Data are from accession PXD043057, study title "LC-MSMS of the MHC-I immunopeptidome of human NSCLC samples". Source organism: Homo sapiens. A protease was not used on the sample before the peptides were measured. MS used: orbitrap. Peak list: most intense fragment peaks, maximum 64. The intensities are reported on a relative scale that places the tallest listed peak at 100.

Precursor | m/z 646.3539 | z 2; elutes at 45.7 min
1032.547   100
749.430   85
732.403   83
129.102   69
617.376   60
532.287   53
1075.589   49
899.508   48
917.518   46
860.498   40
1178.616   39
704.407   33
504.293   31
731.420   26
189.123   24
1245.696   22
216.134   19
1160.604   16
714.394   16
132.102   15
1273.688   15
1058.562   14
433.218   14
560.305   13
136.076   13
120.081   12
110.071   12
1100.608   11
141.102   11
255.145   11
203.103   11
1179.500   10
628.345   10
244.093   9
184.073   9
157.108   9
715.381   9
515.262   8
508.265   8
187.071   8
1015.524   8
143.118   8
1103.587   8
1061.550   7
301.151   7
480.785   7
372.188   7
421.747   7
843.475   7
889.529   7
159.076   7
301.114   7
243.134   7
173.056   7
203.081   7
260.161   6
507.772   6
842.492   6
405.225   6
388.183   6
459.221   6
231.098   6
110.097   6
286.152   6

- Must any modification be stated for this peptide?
  No, none.

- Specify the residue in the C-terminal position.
  Leucine or isoleucine, i.e. L/I.

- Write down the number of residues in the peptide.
  Its length is 12 residues.

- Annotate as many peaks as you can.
  imm(F) = 120.081, y1 = 132.102, internal-DA-CO = 159.076, internal-GD = 173.056, internal-DA = 187.071, y2 = 189.123, internal-SK = 216.134, internal-GDA = 244.093, y3 = 260.161, b2 = 286.152, internal-GDAG = 301.114, internal-KGD = 301.151, internal-KGDA = 372.188, internal-SKGD = 388.183, a3 = 405.225, b7-H2O++ = 421.747, b3 = 433.218, a4 = 504.293, b9-H2O++ = 507.772, b9-NH3++ = 508.265, b4-NH3 = 515.262, b4 = 532.287, y6 = 560.305, b5-NH3 = 628.345, a6 = 704.407, b6-H2O = 714.394, b6-NH3 = 715.381, b6 = 732.403, b7-H2O = 842.492, b7-NH3 = 843.475, b7 = 860.498, a8 = 889.529, b8-H2O = 899.508, b8 = 917.518, b9-NH3 = 1015.524, b9 = 1032.547, a10 = 1075.589, b10 = 1103.587, b11 = 1160.604

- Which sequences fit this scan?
  REFVLSKGDAGL, 0.99

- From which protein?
  Indoleamine 2,3-dioxygenase 1 (IDO1, P14902), residues 317 to 328.

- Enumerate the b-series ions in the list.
  b2, b3, b4, b6, b7, b8, b9, b10 and b11.